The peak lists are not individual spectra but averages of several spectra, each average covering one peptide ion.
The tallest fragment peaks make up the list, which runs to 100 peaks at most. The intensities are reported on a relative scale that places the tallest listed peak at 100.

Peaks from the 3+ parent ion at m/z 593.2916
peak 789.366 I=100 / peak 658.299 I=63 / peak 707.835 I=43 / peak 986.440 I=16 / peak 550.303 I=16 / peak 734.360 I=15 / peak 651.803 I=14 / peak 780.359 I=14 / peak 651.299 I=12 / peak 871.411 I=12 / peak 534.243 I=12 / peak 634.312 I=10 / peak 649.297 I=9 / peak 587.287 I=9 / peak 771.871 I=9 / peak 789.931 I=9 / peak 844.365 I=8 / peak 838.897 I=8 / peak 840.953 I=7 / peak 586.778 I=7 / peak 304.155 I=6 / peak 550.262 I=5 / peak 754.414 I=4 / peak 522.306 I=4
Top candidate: TVYVSELDHTVTEER
Conf.: 99%
Not ruled out: none in contention
Formula: C76H120N20O29 | Intensity explained: 76% | Cleavages seen: 10 of 14 | Order not fixed by the main ion series: S5-E6, T10-V11, T12-E13, E14-R15
Labelled peaks: {"y13++": 789.366, "y11++": 658.299, "y12++": 707.835, "y8": 986.440, "y6": 734.360, "y13-H2O++": 780.359, "y7": 871.411, "y4": 534.243, "y11-H2O++": 649.297, "precursor-H2O+++": 587.287, "y14++": 838.897, "y2": 304.155, "y9++": 550.262}

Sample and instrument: Taxonomy: Zea mays. Fragmentation was carried out by CID.